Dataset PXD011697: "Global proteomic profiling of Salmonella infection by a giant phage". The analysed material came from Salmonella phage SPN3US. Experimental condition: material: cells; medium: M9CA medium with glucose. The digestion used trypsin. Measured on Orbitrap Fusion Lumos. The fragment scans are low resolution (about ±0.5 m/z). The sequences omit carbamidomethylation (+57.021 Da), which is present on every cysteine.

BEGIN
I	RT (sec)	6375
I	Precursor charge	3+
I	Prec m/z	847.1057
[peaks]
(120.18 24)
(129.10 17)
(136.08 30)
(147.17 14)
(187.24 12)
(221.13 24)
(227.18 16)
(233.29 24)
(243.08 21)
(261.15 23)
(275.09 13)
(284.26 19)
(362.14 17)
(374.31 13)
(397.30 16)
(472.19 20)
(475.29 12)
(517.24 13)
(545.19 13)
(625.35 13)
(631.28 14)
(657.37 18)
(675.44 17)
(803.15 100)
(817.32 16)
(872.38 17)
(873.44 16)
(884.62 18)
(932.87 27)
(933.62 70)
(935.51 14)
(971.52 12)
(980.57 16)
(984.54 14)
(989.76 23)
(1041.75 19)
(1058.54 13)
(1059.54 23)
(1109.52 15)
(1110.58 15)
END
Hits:
1. YGVGGQLPYPEGLVEYVDKITGGK | near certain, 99%
PTMs: none; Chemical formula: C117H179N27O36; Mass error: -2.1 ppm; Taxon: Salmonella phage
Labelled peaks: y1-H2O 129.10; immonium Y 136.08; y1 147.17; b2 221.13; y3-H2O 243.08; y3 261.15; y4 362.14; y5 475.29; b6-NH3 545.19; b7-H2O or b13-H2O²⁺ 657.37; b7 675.44; y15²⁺ 803.15; y16²⁺ 884.62; y17²⁺ 932.87; b9 935.51; y9 980.57; y18²⁺ 989.76; y10 1109.52; y21²⁺ 1110.58